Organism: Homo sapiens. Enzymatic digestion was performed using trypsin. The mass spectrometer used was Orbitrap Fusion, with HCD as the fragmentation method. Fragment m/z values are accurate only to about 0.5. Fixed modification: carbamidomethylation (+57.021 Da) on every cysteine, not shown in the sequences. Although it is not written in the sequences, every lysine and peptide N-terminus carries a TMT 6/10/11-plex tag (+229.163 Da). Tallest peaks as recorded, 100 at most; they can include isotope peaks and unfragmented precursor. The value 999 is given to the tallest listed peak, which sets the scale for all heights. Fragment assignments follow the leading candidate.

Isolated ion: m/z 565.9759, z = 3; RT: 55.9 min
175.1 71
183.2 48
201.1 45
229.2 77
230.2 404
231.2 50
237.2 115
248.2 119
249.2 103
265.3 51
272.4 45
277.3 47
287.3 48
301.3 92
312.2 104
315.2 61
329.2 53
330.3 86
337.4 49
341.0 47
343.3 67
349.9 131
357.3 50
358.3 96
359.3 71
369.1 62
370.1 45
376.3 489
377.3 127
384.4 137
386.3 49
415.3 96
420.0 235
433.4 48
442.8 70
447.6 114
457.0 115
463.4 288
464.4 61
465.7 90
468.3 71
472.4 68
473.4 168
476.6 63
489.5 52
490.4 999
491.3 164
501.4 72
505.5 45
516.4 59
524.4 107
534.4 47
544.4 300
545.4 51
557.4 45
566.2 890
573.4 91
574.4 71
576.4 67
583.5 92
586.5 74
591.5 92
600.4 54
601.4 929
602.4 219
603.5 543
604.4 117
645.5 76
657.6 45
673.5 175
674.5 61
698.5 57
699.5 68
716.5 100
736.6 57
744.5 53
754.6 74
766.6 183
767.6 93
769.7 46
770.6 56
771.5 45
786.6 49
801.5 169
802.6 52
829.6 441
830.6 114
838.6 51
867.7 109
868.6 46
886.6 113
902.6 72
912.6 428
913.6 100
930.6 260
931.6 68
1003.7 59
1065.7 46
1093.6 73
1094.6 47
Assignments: 376.3 [y1], 490.4 [y2], 603.5 [y3], 766.6 [y4], 867.7 [y5], 358.3 [b1], 415.3 [b2], 544.4 [b3], 601.4 [b4], 301.3 [b4 2+], 698.5 [b5], 349.9 [b5 2+], 829.6 [b6], 930.6 [b7], 465.7 [b7 2+], 1093.6 [b8], 472.4 [y2-H2O], 473.4 [y2-NH3], 586.5 [y3-NH3], 583.5 [b4-H2O], 457.0 [b7-H2O 2+], 330.3 [a1], 516.4 [a3], 573.4 [a4], 377.3 [y1 M+1], 491.3 [y2 M+1], 545.4 [b3 M+1], 602.4 [b4 M+1], 604.4 [y3 M+1], 767.6 [y4 M+1], 830.6 [b6 M+1], 868.6 [y5 M+1], 931.6 [b7 M+1], 1094.6 [b8 M+1]
Hits: {"QGEGPMTYLNK": "firm"}
Modifications: only the fixed ones; Molecular formula: C69[13C]8H124N16[15N]2O22S; Monoisotopic mass: 1694.9067 Da; Precursor mass error: -0.5 ppm; Share of listed intensity explained: 51%; Bonds covered: 10 of 10; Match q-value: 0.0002; Protein match: Grainyhead-like protein 2 homolog (GRHL2, Q6ISB3); Position in protein: 262-272; Neutral mass: 1694.906 Da